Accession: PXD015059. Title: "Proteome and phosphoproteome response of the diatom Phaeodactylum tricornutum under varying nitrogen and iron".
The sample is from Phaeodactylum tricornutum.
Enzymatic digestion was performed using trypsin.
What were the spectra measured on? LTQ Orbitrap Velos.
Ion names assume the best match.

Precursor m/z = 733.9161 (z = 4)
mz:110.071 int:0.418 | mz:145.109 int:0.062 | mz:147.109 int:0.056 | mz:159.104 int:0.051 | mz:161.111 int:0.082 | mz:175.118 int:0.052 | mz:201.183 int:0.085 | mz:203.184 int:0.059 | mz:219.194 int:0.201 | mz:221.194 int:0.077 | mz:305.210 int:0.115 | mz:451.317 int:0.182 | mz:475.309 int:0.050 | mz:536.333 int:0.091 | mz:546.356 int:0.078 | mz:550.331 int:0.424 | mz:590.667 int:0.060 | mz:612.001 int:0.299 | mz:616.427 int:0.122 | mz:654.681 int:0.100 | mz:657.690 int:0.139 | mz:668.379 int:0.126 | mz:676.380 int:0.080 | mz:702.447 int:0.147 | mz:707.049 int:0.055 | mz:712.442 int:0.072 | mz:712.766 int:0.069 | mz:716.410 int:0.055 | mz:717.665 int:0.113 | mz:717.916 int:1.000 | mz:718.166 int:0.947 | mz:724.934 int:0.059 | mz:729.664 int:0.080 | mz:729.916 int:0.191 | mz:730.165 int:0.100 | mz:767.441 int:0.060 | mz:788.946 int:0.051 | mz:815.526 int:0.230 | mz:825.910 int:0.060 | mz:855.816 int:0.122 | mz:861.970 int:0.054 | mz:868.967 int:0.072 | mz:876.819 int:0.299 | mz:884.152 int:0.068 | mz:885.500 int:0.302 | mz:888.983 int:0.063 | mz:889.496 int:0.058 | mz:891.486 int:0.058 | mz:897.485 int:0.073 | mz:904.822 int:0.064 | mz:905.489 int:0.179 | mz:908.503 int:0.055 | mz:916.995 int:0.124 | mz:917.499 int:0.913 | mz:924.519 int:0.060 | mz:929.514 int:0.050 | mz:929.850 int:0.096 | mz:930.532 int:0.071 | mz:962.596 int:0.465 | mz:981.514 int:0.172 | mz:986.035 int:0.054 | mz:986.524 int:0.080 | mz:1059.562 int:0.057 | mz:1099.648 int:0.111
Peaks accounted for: 451.317 = y1 +K(itraq8), 986.524 = y6, 868.967 = y10²⁺, 917.499 = y11²⁺ +P, 612.001 = y11³⁺, 986.035 = y12²⁺ +H, 657.690 = y12³⁺, 1059.562 = y13²⁺ +F, 475.309 = b2 +(itraq8)-GI, 546.356 = b3 +A, 702.447 = b5 +VG, 815.526 = b6 +I, 962.596 = b7 +F, 1099.648 = b8 +H, 550.331 = b8²⁺, 885.500 = y11-CH4SO²⁺, 908.503 = y11-H2O²⁺, 717.916 = p-CH4SO⁴⁺, 729.664 = p-NH3⁴⁺, 110.071 = Imm-H, 305.210 = intact tag, 718.166 = p-CH4SO⁴⁺ isotope, 729.916 = p-NH3⁴⁺ isotope, 730.165 = p-NH3⁴⁺ 2nd isotope
Leading candidate: (itraq8)-GIAVGIFHPGFNK(itraq8)TGM(ox)TEK(itraq8)
How sure: 0.99
Mods: an iTRAQ 8-plex tag on the N-terminus, an iTRAQ 8-plex tag on K13, oxidation on M16 and an iTRAQ 8-plex tag on K19 | Chemical formula: C112[13C]21H214N33[15N]3O35S | Monoisotopic mass: 2931.6409 Da | Matched intensity: 65% | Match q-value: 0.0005 | Protein match: Short-chain dehydrogenase (PTTT1_LOCUS43901, A0A8J9SCX4) | Location: 100-118 | Species: Phaeodactylum tricornutum | Measured neutral mass: 2931.635 Da | Residues whose order the peaks leave open: G1-I2, V4-G5, G10-K13, T14-E18